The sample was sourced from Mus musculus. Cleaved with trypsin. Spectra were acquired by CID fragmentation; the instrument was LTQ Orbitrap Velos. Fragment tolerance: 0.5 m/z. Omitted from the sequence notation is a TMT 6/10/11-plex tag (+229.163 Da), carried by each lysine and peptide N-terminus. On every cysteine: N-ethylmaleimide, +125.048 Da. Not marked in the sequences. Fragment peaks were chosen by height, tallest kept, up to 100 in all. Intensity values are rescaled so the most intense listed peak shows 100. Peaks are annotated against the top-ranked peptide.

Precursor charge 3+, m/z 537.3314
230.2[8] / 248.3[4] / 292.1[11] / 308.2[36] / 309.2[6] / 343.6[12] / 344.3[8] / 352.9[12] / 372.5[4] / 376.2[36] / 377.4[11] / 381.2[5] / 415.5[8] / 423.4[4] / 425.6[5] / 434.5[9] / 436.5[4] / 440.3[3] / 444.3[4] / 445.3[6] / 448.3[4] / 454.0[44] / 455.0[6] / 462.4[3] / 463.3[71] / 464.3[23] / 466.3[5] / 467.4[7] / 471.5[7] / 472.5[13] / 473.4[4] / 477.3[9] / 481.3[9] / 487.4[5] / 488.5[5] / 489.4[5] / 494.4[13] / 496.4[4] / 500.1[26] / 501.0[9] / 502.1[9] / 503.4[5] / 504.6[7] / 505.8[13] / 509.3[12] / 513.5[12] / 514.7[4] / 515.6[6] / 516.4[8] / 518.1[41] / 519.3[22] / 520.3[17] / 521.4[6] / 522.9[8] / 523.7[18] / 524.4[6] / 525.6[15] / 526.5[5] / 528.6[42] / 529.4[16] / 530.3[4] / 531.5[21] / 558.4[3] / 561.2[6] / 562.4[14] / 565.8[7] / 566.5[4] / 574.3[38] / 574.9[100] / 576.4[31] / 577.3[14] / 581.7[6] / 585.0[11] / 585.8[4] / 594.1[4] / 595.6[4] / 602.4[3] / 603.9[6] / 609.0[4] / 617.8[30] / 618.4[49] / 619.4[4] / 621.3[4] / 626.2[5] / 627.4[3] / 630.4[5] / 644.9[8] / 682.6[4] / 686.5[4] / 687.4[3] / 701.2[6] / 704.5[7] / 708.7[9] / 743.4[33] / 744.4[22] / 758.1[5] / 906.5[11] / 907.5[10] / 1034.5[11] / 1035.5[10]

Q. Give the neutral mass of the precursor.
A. Evaluating 3 × (m/z − 1.00728) gives 1608.972 Da.

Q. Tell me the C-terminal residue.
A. The residue is lysine (K).

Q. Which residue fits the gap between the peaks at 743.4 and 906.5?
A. It works out to 163.1, which fits tyrosine (Y) (residue mass 163.1).

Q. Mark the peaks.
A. 376.2 (y1) | 463.3 (y2) | 576.4 (y3) | 704.5 (y4) | 352.9 (y4(2+)) | 434.5 (y5(2+)) | 444.3 (b2) | 630.4 (b3) | 743.4 (b4) | 906.5 (b5) | 454.0 (b5(2+)) | 1034.5 (b6) | 518.1 (b6(2+)) | 574.3 (b7(2+)) | 617.8 (b8(2+)) | 558.4 (y3-H2O) | 602.4 (a3) | 531.5 (precursor-H2O(3+)) | 377.4 (y1+i) | 464.3 (y2+i) | 577.3 (y3+i)

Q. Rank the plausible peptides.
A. LTWLYQLSK (near certain)

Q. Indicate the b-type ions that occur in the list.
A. b2, b3, b4, b5, b6, b7 and b8.